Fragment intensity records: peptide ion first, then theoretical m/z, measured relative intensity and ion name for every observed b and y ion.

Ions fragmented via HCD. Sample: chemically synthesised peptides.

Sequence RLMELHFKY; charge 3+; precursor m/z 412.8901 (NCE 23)
182.081	314	y1
265.641	27	b4^2+
270.192	56	b2
297.655	412	y4^2+
310.176	76	y2
354.197	662	y5^2+
390.713	430	b6^2+
401.233	149	b3
418.719	22	y6^2+
457.245	315	y3
464.247	150	b7^2+
528.295	464	b8^2+
530.276	999	b4
594.303	302	y4
643.360	489	b5
707.388	34	y5
780.419	93	b6
836.430	20	y6
927.487	40	b7

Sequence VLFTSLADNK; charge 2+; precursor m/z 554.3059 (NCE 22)
147.113	57	y1
213.160	690	b2
261.156	81	y2
360.228	73	b3
376.183	64	y3
447.220	137	y4
448.230	230	y8^2+
461.276	46	b4
560.304	58	y5
647.336	134	y6
748.384	273	y7
895.452	999	y8
1008.536	61	y9

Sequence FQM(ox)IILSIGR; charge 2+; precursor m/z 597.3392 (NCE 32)
175.119	65	y1
232.140	121	y2
276.134	661	b2
345.224	103	y3
423.170	391	b3
432.257	453	y4
459.776	21	y8^2+
523.805	27	y9^2+
536.254	129	b4
545.341	779	y5
649.338	32	b5
658.425	999	y6
771.509	805	y7
918.544	664	y8

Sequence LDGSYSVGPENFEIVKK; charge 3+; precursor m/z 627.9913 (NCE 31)
147.113	434	y1
229.118	721	b2
275.208	321	y2
286.140	170	b3
374.276	210	y3
487.360	117	y4
552.308	377	y9^2+
580.819	741	y10^2+
616.403	139	y5
630.353	273	y11^2+
673.869	277	y12^2+
755.401	211	y13^2+
763.471	87	y6
827.428	299	y15^2+
877.514	252	y7
884.941	240	y16^2+
1006.557	108	y8
1103.609	421	y9
1160.631	999	y10
1259.699	213	y11